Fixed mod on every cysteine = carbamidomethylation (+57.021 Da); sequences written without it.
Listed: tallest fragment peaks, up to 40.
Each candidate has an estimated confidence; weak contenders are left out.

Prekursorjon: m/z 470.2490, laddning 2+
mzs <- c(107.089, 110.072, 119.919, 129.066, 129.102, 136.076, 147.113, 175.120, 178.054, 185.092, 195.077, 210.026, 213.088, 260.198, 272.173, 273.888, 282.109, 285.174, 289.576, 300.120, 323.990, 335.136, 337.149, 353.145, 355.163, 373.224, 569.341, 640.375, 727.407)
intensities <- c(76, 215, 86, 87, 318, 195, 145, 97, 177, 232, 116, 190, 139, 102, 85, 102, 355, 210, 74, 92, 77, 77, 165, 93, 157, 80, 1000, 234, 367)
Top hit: DPSAPVTPR (prob. 99%)
PTMs: none; Order taken from the database: D1-P2, P5-V6
What each peak is: y5 569.341; y7 727.407; b3-H2O 282.109; y6 640.375; a2 185.092; y5(2+) 285.174; b2 213.088; b2-H2O 195.077; y1 175.120; b4-H2O 353.145; b3 300.120; y2 272.173; y3 373.224

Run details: The digesting enzyme was trypsin. Recorded with HCD fragmentation (instrument: Q Exactive).